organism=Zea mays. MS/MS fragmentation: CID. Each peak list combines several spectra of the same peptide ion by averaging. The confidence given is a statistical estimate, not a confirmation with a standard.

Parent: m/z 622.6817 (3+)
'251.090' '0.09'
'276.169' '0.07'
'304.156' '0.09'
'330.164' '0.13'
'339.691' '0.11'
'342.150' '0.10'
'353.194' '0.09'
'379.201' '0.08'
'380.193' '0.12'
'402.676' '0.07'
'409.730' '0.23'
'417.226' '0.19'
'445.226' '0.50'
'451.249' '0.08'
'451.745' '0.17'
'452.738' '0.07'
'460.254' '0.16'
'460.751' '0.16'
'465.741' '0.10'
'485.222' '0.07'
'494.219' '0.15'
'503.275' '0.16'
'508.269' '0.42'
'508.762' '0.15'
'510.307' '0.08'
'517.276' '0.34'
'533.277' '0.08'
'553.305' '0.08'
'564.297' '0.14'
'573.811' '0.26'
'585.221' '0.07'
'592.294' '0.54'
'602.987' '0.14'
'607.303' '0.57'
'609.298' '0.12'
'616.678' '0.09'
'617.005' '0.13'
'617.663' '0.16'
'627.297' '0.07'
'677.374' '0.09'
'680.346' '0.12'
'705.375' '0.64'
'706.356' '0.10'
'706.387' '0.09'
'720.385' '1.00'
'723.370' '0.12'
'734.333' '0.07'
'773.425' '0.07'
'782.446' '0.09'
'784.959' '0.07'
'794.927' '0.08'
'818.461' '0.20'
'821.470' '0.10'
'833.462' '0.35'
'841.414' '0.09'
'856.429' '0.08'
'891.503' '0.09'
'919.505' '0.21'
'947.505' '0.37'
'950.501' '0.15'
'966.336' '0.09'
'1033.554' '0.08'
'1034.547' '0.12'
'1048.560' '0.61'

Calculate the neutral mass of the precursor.
First m/z − 1.00728, then × 3: 1865.023 Da.

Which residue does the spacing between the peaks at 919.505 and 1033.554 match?
gap=114.049; residue=asparagine (N); residue mass=114.043

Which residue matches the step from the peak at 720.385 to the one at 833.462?
The distance between the peaks is 113.077, which fits the residue mass of leucine or isoleucine (L/I), 113.084.

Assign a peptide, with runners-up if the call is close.
HLGHFLLTNLLLDTMK
Assignment confidence: 0.99

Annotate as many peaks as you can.
304.156: y(5) 2+
330.164: internal LDT
342.150: internal GHF
353.194: b(6) 2+
379.201: y(3)
409.730: b(7) 2+
417.226: a(4)
445.226: b(4)
451.249: b(8)-H2O 2+
460.254: b(8) 2+
460.751: b(8) 2+ 13C
465.741: y(8)-NH3 2+
494.219: y(4)
508.269: b(9)-H2O 2+
508.762: b(9)-NH3 2+
517.276: b(9) 2+
564.297: a(5)
573.811: b(10) 2+
592.294: b(5)
607.303: y(5)
616.678: precursor-H2O 3+
617.005: precursor-NH3 3+
677.374: a(6)
705.375: b(6)
706.387: b(6) 13C
720.385: y(6)
794.927: b(14) 2+
818.461: b(7)
833.462: y(7)
891.503: a(8)
919.505: b(8)
947.505: y(8)
1033.554: b(9)
1048.560: y(9)

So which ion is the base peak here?
m/z 720.385 is y(6): the last 6 residues (LLDTMK), charge 1+.

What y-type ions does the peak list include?
y3, y4, y5, y6, y7, y8 and y9.

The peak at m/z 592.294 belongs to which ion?
m/z 592.294 is labelled b(5), which refers to the first 5 residues (HLGHF), charge 1+.

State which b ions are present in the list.
b4, b5, b6, b7, b8, b9, b10 and b14.